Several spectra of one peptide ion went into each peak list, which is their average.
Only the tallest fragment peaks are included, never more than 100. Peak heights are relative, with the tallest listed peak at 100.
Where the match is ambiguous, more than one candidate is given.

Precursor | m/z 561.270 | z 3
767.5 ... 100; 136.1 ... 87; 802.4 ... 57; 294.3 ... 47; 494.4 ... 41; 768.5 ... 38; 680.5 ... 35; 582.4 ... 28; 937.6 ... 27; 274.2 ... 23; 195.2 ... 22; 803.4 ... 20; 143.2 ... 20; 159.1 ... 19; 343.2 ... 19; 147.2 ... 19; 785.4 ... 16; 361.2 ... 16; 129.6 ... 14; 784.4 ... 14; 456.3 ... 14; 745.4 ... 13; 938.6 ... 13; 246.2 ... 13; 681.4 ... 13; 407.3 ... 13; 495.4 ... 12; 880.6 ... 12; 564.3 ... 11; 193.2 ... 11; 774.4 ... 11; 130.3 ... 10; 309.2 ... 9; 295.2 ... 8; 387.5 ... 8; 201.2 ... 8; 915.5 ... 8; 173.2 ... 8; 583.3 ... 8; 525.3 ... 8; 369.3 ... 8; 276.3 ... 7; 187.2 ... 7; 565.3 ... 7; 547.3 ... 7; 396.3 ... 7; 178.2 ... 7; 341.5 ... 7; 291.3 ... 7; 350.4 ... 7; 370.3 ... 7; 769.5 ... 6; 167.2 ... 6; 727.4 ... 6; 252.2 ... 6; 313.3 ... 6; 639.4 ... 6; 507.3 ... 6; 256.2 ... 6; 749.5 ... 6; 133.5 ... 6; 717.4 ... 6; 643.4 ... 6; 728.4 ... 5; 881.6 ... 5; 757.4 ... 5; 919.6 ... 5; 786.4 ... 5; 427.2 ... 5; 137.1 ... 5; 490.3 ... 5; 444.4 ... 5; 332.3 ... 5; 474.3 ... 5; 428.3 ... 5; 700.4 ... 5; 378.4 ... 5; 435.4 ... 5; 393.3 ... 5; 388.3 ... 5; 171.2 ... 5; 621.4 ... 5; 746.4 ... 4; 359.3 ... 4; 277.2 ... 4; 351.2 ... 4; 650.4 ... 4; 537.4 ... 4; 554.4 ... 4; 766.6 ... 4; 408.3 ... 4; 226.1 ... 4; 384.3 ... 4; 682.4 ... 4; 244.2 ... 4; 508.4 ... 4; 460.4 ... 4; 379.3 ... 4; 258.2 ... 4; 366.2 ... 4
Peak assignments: [(147.2, "y1 +K"), (294.3, "y2 +F"), (407.3, "y3 +I"), (494.4, "y4 +S"), (680.5, "y5 +W"), (767.5, "y6 +S"), (880.6, "y7 +L"), (937.6, "y8 +G"), (195.2, "b2 +GH"), (309.2, "b3 +N"), (396.3, "b4 +S"), (525.3, "b5 +E"), (582.4, "b6 +G"), (745.4, "b7 +Y"), (802.4, "b8 +G"), (915.5, "b9 +L"), (276.3, "y2-H2O"), (749.5, "y6-H2O"), (507.3, "b5-H2O"), (564.3, "b6-H2O"), (784.4, "b8-H2O"), (785.4, "b8-NH3"), (167.2, "a2"), (136.1, "Imm-Y"), (159.1, "Imm-W"), (408.3, "y3 iso1"), (495.4, "y4 iso1"), (583.3, "b6 iso1"), (681.4, "y5 iso1"), (746.4, "b7 iso1"), (786.4, "b8-NH3 iso1"), (803.4, "b8 iso1"), (881.6, "y7 iso1"), (938.6, "y8 iso1")]
Proposed sequence: GHNSEGYGLSWSIFK
Confidence: very high, 99%
Elemental formula: C77H108N20O23; Calculated mass: 1680.7896 Da; Matched intensity: 59%; Backbone bonds with an ion: 13 of 14; Residues whose order the peaks leave open: G1-H2

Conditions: The sample is from Zea mays. MS/MS fragmentation: HCD. Fragment masses are of low resolution, good to about 0.5 m/z.